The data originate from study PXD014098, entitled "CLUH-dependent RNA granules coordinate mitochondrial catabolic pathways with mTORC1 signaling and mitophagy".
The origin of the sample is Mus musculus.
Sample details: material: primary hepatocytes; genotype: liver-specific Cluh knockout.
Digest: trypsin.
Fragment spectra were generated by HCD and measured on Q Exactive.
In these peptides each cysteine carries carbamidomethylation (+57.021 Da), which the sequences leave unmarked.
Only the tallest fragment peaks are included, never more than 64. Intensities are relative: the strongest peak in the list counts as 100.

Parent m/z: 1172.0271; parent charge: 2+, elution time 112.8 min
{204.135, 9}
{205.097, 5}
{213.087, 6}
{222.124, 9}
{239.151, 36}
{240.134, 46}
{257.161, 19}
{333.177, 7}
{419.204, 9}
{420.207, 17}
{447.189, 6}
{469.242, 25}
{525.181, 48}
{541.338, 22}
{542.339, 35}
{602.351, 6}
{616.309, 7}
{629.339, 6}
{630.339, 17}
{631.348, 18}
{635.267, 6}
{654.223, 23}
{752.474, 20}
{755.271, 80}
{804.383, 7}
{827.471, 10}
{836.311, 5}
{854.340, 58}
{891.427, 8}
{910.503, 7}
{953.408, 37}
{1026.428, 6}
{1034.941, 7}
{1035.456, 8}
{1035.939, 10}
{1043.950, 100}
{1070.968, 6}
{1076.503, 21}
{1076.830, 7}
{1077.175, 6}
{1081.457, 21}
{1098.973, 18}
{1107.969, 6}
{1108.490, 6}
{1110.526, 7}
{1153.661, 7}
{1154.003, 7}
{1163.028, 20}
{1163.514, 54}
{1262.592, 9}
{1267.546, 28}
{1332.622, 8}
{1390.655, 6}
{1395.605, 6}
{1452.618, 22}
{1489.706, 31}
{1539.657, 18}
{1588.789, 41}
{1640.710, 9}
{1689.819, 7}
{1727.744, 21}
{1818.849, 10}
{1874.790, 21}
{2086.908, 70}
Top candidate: no reliable match
Measured neutral mass: 2342.040 Da